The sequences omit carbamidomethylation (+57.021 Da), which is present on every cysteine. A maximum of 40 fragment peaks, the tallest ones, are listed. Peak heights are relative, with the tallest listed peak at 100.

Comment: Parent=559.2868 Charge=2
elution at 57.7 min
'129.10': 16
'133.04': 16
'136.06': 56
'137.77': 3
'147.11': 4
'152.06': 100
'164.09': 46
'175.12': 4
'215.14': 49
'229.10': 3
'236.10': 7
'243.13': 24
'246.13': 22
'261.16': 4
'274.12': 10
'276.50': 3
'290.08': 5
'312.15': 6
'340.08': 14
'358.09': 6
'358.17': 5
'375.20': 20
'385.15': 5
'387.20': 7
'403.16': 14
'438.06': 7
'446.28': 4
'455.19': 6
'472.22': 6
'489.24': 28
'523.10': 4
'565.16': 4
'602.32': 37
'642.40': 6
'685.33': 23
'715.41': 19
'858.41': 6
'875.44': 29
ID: LECLLNNNK [0.99]
PTMs: only the fixed ones
Chemical formula: C46H80N14O16S
Theoretical neutral mass: 1116.5597 Da
Explained intensity: 46%
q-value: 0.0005
Protein: DDB1- and CUL4-associated factor 7 (DCAF7, P61962)
Stretches of unproven order: L1-E2
Fragment assignments: 147.11 -> y1, 261.16 -> y2, 375.20 -> y3, 489.24 -> y4, 602.32 -> y5, 715.41 -> y6, 875.44 -> y7, 243.13 -> b2, 403.16 -> b3, 129.10 -> y1-18, 358.17 -> y3-17, 472.22 -> y4-17, 858.41 -> y7-17, 385.15 -> b3-18, 215.14 -> a2, 387.20 -> internal CLL, 133.04 -> immonium C(cam)

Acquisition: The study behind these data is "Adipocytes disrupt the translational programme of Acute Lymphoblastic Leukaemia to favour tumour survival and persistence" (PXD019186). Biological source: Homo sapiens. Conditions of this sample: strain: Nalm-6; material: leukaemia cells isolated from co-culture; health: acute lymphoblastic leukaemia; medium: RPMI 1640 with 10% FBS; extract: phosphopeptides (TiO2 enrichment). Proteolysis: trypsin. Instrument for these spectra: Q Exactive.